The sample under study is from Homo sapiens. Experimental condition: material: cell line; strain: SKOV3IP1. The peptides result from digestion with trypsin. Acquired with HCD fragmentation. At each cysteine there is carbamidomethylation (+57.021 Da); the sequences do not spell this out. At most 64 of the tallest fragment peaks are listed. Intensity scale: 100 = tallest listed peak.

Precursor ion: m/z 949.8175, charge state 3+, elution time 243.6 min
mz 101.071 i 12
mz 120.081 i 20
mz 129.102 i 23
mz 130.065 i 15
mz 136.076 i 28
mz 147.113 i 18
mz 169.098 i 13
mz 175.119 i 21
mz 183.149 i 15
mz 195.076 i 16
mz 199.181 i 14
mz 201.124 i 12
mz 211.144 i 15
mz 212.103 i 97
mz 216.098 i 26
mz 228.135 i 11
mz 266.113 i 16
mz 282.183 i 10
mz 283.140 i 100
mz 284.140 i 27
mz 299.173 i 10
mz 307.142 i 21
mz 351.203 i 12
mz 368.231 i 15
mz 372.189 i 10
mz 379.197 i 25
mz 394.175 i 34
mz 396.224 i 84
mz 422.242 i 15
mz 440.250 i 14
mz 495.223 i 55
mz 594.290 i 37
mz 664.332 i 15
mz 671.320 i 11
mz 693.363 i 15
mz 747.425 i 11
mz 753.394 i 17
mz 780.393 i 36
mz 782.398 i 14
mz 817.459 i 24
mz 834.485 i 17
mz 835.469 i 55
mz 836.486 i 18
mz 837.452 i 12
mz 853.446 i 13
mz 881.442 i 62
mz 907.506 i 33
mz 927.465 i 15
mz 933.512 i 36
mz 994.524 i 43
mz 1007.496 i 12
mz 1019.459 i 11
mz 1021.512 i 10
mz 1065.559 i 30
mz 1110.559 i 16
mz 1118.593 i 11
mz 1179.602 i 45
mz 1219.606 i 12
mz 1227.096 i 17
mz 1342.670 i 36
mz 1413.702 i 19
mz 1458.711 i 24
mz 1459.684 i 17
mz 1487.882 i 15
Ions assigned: {"147.11": "y1", "307.14": "y2", "394.18": "y3", "495.22": "y4", "594.29": "y5", "693.36": "y6", "780.39": "y7", "881.44": "y8", "994.52": "y9", "1065.56": "y10", "1179.60": "y11", "1342.67": "y12", "1413.70": "y13", "212.10": "b2", "283.14": "b3", "396.22": "b4", "835.47": "b9", "1118.59": "b11", "129.10": "y1-H2O", "195.08": "b2-NH3", "266.11": "b3-NH3", "379.20": "b4-NH3", "817.46": "b9-H2O", "368.23": "a4", "169.10": "internal PA", "183.15": "internal LP-CO", "201.12": "internal VT", "211.14": "internal LP", "216.10": "internal SQ", "282.18": "internal PAL", "284.14": "internal PW", "299.17": "internal NAL", "440.25": "internal PLGTA", "101.07": "immonium Q", "136.08": "immonium Y"}
Leading candidate: NPALPLGTAPWTSQAYNALTSVVTSCK
ID confidence: 99%
Next best: none
Elemental formula: C126H199N33O40S; Monoisotopic mass: 2846.4273 Da; Precursor error: +1.2 ppm; Intensity explained: 70%; Bond coverage: 18 of 26; Protein's organism: Homo sapiens; Observed mass: 2846.431 Da; Stretches of unproven order: N1-P2, P5-A9, P10-W11, T12-Q14